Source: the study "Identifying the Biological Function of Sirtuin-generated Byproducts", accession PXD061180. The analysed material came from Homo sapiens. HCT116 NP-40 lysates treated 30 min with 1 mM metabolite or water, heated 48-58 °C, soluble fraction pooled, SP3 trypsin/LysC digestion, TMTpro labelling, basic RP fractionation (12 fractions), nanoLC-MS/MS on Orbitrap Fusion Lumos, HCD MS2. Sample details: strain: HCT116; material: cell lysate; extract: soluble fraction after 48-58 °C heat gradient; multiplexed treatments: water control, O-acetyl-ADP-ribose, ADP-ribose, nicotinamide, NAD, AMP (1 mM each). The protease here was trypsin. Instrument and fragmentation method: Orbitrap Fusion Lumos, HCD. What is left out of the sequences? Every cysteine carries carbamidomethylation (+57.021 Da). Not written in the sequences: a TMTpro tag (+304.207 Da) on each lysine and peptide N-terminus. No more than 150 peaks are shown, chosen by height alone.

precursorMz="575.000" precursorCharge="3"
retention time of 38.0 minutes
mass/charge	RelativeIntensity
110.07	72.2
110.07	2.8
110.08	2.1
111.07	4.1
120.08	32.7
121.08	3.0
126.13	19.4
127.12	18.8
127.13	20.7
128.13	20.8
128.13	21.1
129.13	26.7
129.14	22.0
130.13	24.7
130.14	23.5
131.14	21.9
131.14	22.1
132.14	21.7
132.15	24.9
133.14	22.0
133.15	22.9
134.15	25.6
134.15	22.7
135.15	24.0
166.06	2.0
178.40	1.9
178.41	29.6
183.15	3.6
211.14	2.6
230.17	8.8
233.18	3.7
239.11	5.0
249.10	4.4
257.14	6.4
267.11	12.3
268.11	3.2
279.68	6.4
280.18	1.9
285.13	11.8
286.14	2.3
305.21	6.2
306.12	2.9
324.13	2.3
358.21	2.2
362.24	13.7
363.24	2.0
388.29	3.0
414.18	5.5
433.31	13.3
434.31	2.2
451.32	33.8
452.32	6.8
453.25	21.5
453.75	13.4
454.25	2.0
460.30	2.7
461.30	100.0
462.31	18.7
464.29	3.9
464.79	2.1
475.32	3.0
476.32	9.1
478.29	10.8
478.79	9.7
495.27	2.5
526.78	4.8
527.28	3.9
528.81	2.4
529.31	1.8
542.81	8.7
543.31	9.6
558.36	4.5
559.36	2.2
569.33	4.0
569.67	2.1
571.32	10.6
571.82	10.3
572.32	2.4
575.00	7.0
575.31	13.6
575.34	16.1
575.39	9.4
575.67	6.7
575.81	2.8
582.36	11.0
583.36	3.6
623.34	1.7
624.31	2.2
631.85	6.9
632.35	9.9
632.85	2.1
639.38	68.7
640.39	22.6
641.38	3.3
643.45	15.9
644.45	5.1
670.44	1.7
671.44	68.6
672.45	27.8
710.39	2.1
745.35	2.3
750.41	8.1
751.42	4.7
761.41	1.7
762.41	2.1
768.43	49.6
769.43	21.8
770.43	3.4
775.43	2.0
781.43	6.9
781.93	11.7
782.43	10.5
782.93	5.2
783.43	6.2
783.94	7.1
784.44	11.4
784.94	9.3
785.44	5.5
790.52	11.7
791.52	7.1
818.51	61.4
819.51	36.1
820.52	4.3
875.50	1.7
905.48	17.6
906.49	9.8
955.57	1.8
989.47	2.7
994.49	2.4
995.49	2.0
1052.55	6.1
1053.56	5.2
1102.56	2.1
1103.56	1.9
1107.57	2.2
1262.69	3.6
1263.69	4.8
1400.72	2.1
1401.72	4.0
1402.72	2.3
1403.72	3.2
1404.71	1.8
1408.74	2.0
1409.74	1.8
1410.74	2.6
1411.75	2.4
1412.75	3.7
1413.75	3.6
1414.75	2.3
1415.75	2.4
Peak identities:
461.30: b2
110.07: imm H
639.38: y3
671.44: b4
818.51: b5
768.43: y4
819.51: b5 M+1
451.32: y1
120.08: imm F
672.45: b4 M+1
129.13: tag reporter
134.15: tag reporter
132.15: tag reporter
130.13: tag reporter
135.15: tag reporter
130.14: tag reporter
133.15: tag reporter
134.15: tag reporter
640.39: y3 M+1
131.14: tag reporter
129.14: tag reporter
133.14: tag reporter
131.14: tag reporter
769.43: y4 M+1
132.14: tag reporter
453.25: y5++
128.13: tag reporter
128.13: tag reporter
127.13: tag reporter
126.13: tag reporter
127.12: tag reporter
462.31: b2 M+1
905.48: y5
643.45: a4
362.24: b1
453.75: y5++ M+1
433.31: a2
267.11: internal HE
285.13: internal FH
790.52: a5
582.36: y2
478.29: b6++
571.32: b8++
571.82: b8++ M+1
632.35: y8++ M+1
906.49: y5 M+1
478.79: b6++ M+1
543.31: b7++ M+1
542.81: b7++
750.41: y4-H2O
791.52: a5 M+1
575.00: parent+++
631.85: y8++
452.32: y1 M+1
257.14: internal FH-CO
305.21: whole tag
1052.55: y6
414.18: internal FHE
1053.56: y6 M+1
644.45: a4 M+1
239.11: internal HE-CO
526.78: y6++
1263.69: y8 M+1
751.42: y4-H2O M+1
558.36: b3
249.10: internal HE-H2O
820.52: b5 M+2
111.07: imm H M+1
527.28: y6++ M+1
583.36: y2 M+1
1262.69: y8
183.15: internal PI-CO
770.43: y4 M+2
268.11: internal HE M+1
121.08: imm F M+1
306.12: internal HEG-H2O
211.14: internal PI
495.27: internal PIFH
572.32: b8++ M+2
324.13: internal HEG
286.14: internal FH M+1
624.31: internal PIFHE
434.31: a2 M+1
559.36: b3 M+1
358.21: internal PIF
632.85: y8++ M+2
363.24: b1 M+1
454.25: y5++ M+2
955.57: b6
Best candidate: GVPIFHEGMK (99%)
Molecular formula: C67[13C]14H129N15[15N]4O19S
Monoisotopic mass: 1721.9784 Da
Share of listed intensity explained: 83%
Bond coverage: 9 of 9
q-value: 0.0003
Source protein: Cysteine and histidine-rich domain-containing protein 1 (CHORDC1, Q9UHD1)
Protein positions: 181-190
Measured neutral mass: 1721.978 Da
Order not shown by the fragments: none